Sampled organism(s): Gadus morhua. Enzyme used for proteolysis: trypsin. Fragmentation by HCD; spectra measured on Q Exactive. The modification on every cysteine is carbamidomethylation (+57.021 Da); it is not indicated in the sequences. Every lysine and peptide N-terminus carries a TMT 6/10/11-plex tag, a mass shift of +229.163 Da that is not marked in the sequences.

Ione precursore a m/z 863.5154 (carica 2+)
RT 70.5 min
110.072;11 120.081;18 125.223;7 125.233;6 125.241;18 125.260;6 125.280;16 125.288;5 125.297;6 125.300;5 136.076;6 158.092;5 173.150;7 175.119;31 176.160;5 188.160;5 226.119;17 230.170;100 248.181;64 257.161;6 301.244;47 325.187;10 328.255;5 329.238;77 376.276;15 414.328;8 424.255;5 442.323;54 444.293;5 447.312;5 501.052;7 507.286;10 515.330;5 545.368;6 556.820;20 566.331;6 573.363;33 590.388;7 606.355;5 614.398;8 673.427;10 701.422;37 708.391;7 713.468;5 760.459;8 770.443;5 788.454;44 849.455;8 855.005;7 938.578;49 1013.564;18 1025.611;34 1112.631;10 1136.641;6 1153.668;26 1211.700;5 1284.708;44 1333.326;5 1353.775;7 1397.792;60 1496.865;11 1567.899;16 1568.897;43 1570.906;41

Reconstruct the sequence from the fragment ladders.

Neutral precursor mass: 1725.016 Da, from m/z 863.5154 at charge 2+.

y ions read from the C-terminal end; the starting point is water plus a proton (19.018):
y1 175.119: +156.101 = R
y(n) 444.293: +269.174 = maybe L/I + R; order not shown
y(n) 515.330: +71.037 = A
y(n) 614.398: +99.068 = V
y(n) 713.468: +99.070 = V
y(n) 938.578: +225.110 = maybe P + Q; order not shown
y(n) 1025.611: +87.033 = S
y(n) 1153.668: +128.057 = Q
y(n) 1284.708: +131.040 = M
y(n) 1397.792: +113.084 = L/I
Gap from the last y ion to MH+: 328.23 = V with the terminal +229.16

With a proton (1.007) as the starting point, the b ladder from the N-terminus reads:
b1 329.238: +328.231 = V with the terminal +229.16
b2 442.323: +113.085 = L/I
b3 573.363: +131.040 = M
b4 701.422: +128.059 = Q
b5 788.454: +87.032 = S
b7 1013.564: +225.110 = maybe P + Q; order not shown
b8 1112.631: +99.067 = V
b9 1211.700: +99.069 = V
b11 1353.775: +142.075 = perhaps A + A
Subtract the last b ion from the whole peptide (MH+, less water): 354.24 = residues not identified by this step

The complement of y 444.293 lies 71.04 from b 1353.775: A
The complement of y 175.119 lies 198.14 from b 1353.775: perhaps V + V

Sequence with mass gaps: VLMQS<gap 225.110>VVAA<gap 198.14>R. Each L may be isoleucine.

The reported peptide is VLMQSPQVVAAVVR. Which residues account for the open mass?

PQ weighs 225.111, for the gap of 225.110.
VV weighs 198.137, for the gap of 198.14.
Calculated mass 1725.017 Da; observed 1725.016 Da.

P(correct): 99%
Fragment matches: intact tag at 230.170 | b1 at 329.238 | y13 at 1397.792 | b2 at 442.323 | y9 at 938.578 | a1 at 301.244 | b5 at 788.454 | y12 at 1284.708 | b4 at 701.422 | y10 at 1025.611 | b3 at 573.363 | y1 at 175.119 | y11 at 1153.668 | b7 at 1013.564 | int(PQ) at 226.119 | int(PQV) at 325.187 | b8 at 1112.631 | a4 at 673.427 | a2 at 414.328 | a5 at 760.459 | y6 at 614.398 | precursor-NH3(2+) at 855.005 | b11 at 1353.775 | a3 at 545.368 | y11-NH3 at 1136.641 | y2-NH3 at 257.161 | int(PQVVAA) at 566.331 | b9 at 1211.700 | int(PQVV) at 424.255 | y7 at 713.468 | y5 at 515.330 | b5-H2O at 770.443 | y1-NH3 at 158.092 | y4 at 444.293